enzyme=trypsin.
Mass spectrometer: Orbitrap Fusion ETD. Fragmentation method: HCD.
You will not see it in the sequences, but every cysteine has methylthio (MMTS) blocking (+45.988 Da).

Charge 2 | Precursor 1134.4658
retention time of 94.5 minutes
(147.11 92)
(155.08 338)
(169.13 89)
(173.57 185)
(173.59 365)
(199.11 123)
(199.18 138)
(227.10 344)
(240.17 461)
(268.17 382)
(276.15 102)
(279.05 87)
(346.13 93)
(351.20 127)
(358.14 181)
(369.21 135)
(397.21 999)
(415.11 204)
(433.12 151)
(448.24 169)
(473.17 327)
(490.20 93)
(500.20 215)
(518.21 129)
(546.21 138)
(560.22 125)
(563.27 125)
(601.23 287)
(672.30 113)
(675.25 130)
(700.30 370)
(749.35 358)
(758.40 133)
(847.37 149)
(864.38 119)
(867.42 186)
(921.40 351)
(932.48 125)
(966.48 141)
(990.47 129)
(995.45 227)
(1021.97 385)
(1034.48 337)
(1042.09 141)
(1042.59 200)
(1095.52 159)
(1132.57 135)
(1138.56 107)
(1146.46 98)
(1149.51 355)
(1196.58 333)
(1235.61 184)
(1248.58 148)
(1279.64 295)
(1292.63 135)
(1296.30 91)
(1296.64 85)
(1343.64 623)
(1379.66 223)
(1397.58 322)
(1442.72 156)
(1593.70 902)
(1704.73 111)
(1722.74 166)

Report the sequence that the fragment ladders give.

The precursor at m/z 1134.4658 with charge 2+ has a neutral mass of 2266.917 Da.

y series (read from the C-terminus; start 19.018, water plus a proton):
y1 147.11: +128.09 = K
y2 276.15: +129.04 = E
y4 448.24: +172.09 = possibly A + T (order not shown)
y5 563.27: +115.03 = D
y6 749.35: +186.08 = W
y7 864.38: +115.03 = D
y8 921.40: +57.02 = G
y9 1034.48: +113.08 = L/I
y10 1149.51: +115.03 = D
y11 1248.58: +99.07 = V
y12 1397.58: +149.00 = C(+45.99)
y14 1593.70: +196.12 = possibly P + V (order not shown)
y15 1722.74: +129.04 = E
Step from the final y ion to the whole peptide (MH+): 545.18 = a gap of unknown composition

For the b series, read from the N-terminus and start from a proton (1.007):
b2 279.05: +278.04 = possibly C(+45.99) + E (order not shown)
b4 433.12: +154.07 = possibly G + P (order not shown)
b5 546.21: +113.09 = L/I
b6 675.25: +129.04 = E

That gives [278.04][154.07]LE[196.12]CVDLGDWD[172.09]EK; these steps do not settle the rest. Mass does not tell L from I, so L stands for either.

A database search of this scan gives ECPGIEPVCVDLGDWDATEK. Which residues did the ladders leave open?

Gap 278.04 -> EC(+45.99) (278.039)
Gap 154.07 -> PG (154.074)
Gap 196.12 -> PV (196.121)
Gap 172.09 -> AT (172.085)
Calculated mass 2266.925 Da; observed 2266.917 Da.

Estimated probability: 99%
Fragment annotation: 397.21 PGIE internal | 1593.70 y14 | 268.17 PGI internal | 749.35 y6 | 1149.51 y10 | 921.40 y8 | 1034.48 y9 | 1397.58 y12 | 995.45 y18++ | 415.11 b4-H2O | 448.24 y4 | 1722.74 y15 | 433.12 b4 | 1248.58 y11 | 546.21 b5 | 675.25 b6 | 518.21 a5 | 563.27 y5 | 560.22 PVCVD internal | 864.38 y7 | 1704.73 y15-H2O | 276.15 y2 | 346.13 PVC internal | 147.11 y1 | 279.05 b2